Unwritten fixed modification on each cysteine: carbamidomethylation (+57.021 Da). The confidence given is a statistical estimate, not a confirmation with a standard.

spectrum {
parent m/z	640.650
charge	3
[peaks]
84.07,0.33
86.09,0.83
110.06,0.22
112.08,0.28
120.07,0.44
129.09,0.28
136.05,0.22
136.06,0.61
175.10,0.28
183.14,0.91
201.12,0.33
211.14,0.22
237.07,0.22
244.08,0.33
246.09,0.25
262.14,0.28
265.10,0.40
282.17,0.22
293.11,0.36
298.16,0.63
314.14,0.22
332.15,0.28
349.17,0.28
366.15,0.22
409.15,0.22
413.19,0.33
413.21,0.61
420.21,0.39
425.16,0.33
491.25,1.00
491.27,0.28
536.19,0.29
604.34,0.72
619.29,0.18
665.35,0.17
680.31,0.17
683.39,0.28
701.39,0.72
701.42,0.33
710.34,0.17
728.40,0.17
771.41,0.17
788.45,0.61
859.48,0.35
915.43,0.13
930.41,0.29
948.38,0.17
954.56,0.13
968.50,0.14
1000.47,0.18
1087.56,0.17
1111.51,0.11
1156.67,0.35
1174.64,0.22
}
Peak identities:
y3+	349.17
y4+	420.21
y5+	491.25
y6+	604.34
y7+	701.39
y11+	1087.56
b2+	293.11
b4+	536.19
b8+	948.38
y3-NH3+	332.15
y7-H2O+	683.39
Possible sequences:
1. YEDQPISDLASPIAASSR (0.90)
Modified residues: none
Molecular formula: C82H130N22O31
Protein: Nitrate reductase alpha chain (narG, P42175)
Protein's organism: Bacillus subtilis
Measured neutral mass: 1918.928 Da

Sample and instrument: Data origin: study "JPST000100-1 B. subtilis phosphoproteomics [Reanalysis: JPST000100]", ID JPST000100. This sample is of Bacillus subtilis origin. The sample: extract: phosphopeptide enrichment. The peptides result from digestion with trypsin. The experiment used TripleTOF 5600 as its mass spectrometer.